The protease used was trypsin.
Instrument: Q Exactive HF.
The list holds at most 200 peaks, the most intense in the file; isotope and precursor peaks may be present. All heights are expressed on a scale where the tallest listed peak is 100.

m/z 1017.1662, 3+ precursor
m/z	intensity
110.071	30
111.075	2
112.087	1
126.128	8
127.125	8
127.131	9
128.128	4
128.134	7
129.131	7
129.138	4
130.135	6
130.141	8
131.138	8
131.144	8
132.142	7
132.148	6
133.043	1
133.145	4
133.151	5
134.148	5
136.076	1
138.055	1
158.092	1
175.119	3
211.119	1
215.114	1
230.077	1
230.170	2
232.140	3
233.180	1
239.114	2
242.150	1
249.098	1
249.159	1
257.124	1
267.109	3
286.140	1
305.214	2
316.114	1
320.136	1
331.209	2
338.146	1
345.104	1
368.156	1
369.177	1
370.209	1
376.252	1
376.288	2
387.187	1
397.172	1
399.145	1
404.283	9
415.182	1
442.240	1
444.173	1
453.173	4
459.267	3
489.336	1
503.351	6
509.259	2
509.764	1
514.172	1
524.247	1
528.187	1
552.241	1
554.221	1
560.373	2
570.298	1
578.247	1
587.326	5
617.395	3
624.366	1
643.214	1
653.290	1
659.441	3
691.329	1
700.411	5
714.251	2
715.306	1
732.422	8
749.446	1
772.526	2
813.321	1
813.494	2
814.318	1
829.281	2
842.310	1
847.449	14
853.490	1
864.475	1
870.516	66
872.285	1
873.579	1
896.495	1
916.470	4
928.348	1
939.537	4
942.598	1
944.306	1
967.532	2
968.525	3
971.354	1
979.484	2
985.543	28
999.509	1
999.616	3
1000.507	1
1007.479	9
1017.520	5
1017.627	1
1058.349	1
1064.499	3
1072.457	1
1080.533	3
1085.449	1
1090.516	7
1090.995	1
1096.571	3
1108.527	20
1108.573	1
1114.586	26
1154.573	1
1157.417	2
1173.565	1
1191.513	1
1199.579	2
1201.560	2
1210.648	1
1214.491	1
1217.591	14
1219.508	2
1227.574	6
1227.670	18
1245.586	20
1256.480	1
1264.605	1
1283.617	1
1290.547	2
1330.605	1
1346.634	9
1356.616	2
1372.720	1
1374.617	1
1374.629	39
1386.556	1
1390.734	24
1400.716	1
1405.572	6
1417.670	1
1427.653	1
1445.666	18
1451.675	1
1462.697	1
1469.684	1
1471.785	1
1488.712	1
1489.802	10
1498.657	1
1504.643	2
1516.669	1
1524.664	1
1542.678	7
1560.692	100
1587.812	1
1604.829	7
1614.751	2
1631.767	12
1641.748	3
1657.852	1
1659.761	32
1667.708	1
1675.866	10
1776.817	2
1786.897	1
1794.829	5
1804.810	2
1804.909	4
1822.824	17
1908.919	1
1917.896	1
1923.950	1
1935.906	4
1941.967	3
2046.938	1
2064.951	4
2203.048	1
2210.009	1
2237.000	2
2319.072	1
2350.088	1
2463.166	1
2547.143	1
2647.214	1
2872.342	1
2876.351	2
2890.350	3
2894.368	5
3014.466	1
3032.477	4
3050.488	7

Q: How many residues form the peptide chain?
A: 24 amino acid residues.

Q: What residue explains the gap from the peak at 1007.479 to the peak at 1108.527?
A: The two peaks differ by 101.048; this matches threonine (T), residue mass 101.048.

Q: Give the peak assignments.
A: 110.07 imm H; 111.08 imm H+i; 112.09 imm R-NH3; 126.13 tag reporter; 127.13 tag reporter; 127.13 tag reporter; 128.13 tag reporter; 128.13 tag reporter; 129.13 tag reporter; 129.14 tag reporter; 130.14 tag reporter; 130.14 tag reporter; 131.14 tag reporter; 131.14 tag reporter; 132.14 tag reporter; 132.15 tag reporter; 133.04 imm C(cam); 133.15 tag reporter; 133.15 tag reporter; 134.15 tag reporter; 136.08 imm Y; 158.09 y1-NH3; 175.12 y1; 211.12 int. TH-CO; 215.11 y2-NH3; 230.08 int. ND; 232.14 y2; 239.11 int. TH; 242.15 int. IQ; 249.10 int. HE-H2O; 257.12 int. QQ; 267.11 int. HE; 286.14 int. ADV; 305.21 intact tag; 316.11 int. EAD; 320.14 int. HEA-H2O; 331.21 y3; 338.15 int. HEA; 345.10 int. NDD; 368.16 int. THE; 370.21 int. IQQ; 376.29 a1; 399.15 int. C[+57.0215]TH; 404.28 b1; 415.18 int. EADV; 442.24 y4-NH3; 444.17 int. VNDD; 453.17 int. HEAD; 459.27 y4; 503.35 b2; 514.17 int. DC[+57.0215]TH; 528.19 int. C[+57.0215]THE; 570.30 y5-NH3; 587.33 y5; 617.40 b3; 700.41 y6; 732.42 b4; 813.49 y7; 847.45 b5; 853.49 y8-NH3; 870.52 y8; 968.53 y9-NH3; 979.48 a6; 985.54 y9; 1007.48 b6; 1080.53 a7; 1090.52 b7-H2O; 1096.57 y10-H2O; 1108.53 b7; 1114.59 y10; 1210.65 y11-NH3; 1217.59 a8; 1227.57 b8-H2O; 1227.67 y11; 1245.59 b8; 1346.63 a9; 1356.62 b9-H2O; 1372.72 y12-H2O; 1374.63 b9; 1390.73 y12; 1417.67 a10; 1427.65 b10-H2O; 1445.67 b10; 1471.79 y13-H2O; 1489.80 y13; 1542.68 b11-H2O; 1560.69 b11; 1587.81 y14-NH3; 1604.83 y14; 1631.77 a12; 1641.75 b12-H2O; 1657.85 y15-H2O; 1659.76 b12; 1675.87 y15; 1786.90 y16-H2O; 1794.83 a13; 1804.81 b13-H2O; 1804.91 y16; 1822.82 b13; 1917.90 b14-H2O; 1923.95 y17-H2O; 1935.91 b14; 1941.97 y17; 2046.94 b15-H2O; 2064.95 b15; 2203.05 y19; 2237.00 b17; 2350.09 b18; 2463.17 b19; 2547.14 y22

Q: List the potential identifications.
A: [+304.2071]-VVNDDC[+57.0215]THEADVYIEN[+0.9840]GIIQQVGR (confident)

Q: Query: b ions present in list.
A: b1, b2, b3, b4, b5, b6, b7, b8, b9, b10, b11, b12, b13, b14, b15, b17, b18 and b19.